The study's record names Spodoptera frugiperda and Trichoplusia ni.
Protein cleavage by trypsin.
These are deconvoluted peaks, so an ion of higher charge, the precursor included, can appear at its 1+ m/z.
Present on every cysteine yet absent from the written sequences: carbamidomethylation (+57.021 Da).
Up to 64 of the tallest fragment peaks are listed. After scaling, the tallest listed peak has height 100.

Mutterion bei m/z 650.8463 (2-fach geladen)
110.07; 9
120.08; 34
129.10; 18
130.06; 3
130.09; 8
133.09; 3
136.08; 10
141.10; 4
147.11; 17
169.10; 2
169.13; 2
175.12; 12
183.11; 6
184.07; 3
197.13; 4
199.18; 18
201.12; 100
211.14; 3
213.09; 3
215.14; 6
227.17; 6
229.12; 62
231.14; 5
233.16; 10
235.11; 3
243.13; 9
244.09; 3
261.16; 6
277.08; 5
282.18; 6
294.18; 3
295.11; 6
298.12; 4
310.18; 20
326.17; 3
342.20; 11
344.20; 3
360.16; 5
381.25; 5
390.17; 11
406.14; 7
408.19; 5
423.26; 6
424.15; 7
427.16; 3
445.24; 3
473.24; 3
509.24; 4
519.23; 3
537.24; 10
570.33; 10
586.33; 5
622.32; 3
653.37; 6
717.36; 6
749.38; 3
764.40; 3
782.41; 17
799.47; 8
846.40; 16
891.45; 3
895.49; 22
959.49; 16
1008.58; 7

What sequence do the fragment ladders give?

Taking the precursor at m/z 650.8463 with its charge of 2+, we get a neutral mass of 1299.678 Da.

y series from the C-terminal end, starting value H2O + H+ (19.018):
y1 147.11: +128.09 = K
y2 310.18: +163.07 = Y
y3 423.26: +113.08 = L/I
y4 570.33: +147.07 = F
y5 717.36: +147.03 = M(+15.99)
y6 846.40: +129.04 = E
y7 959.49: +113.09 = L/I
From: last y ion; to: whole peptide (MH+); difference: 341.20 = a gap that this step does not resolve

Beginning at a proton (1.007), read the b ions from the N-terminus:
b2 229.12: +228.11 = possibly D + L/I, or E + V, or M + P
b3 342.20: +113.08 = L/I

These steps get as far as [228.11]LLEM(+15.99)FLYK, leaving the gaps open. Read L as L or I.

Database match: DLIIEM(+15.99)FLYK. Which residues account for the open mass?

- DL: calculated 228.111, observed 228.11
Peptide mass: 1299.678 Da (calculated).

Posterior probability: 0.99
Peak identities: 120.08 = imm F | 129.10 = y1-H2O | 130.09 = y1-NH3 | 136.08 = imm Y | 147.11 = y1 | 199.18 = internal-LI-CO | 201.12 = a2 | 215.14 = internal-IE-CO | 227.17 = internal-LI | 229.12 = b2 | 233.16 = internal-FL-CO | 243.13 = internal-IE | 261.16 = internal-FL | 277.08 = internal-EM(+15.99) | 295.11 = internal-M(+15.99)F | 310.18 = y2 | 342.20 = b3 | 390.17 = internal-IEM(+15.99) | 406.14 = internal-EM(+15.99)F-H2O | 408.19 = internal-M(+15.99)FL | 423.26 = y3 | 424.15 = internal-EM(+15.99)F | 537.24 = internal-IEM(+15.99)F | 570.33 = y4 | 653.37 = y5-CH4SO | 717.36 = y5 | 782.41 = y6-CH4SO | 846.40 = y6 | 895.49 = y7-CH4SO | 959.49 = y7 | 1008.58 = y8-CH4SO